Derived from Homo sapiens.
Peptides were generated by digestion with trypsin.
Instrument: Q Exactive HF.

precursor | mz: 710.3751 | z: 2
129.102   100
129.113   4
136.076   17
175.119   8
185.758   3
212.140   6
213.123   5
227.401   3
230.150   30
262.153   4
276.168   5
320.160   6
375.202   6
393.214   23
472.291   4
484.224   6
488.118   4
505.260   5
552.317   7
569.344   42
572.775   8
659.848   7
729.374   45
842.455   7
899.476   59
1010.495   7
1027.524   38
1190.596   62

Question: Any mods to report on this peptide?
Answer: Yes; carbamidomethylation on C7.

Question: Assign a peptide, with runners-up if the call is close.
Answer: TKYQGIC(+57.02)PPVTR [confident, 99%]

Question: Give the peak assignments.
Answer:
| m/z | ion |
|---|---|
| 175.12 | y1 +R |
| 276.17 | y2 +T |
| 472.29 | y4 +PV |
| 569.34 | y5 +P |
| 729.37 | y6 +C(+57.02) |
| 842.46 | y7 +I |
| 899.48 | y8 +G |
| 1027.52 | y9 +Q |
| 1190.60 | y10 +Y |
| 659.85 | y11++ +K |
| 230.15 | b2 +TK |
| 393.21 | b3 +Y |
| 552.32 | y5-NH3 |
| 1010.50 | y9-NH3 |
| 505.26 | y9-H2O++ |
| 212.14 | b2-H2O |
| 213.12 | b2-NH3 |
| 375.20 | b3-H2O |
| 129.11 | Imm-R |
| 136.08 | Imm-Y |

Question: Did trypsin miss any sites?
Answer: Missed sites: 1, after K2.

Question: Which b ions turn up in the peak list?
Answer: b2 and b3.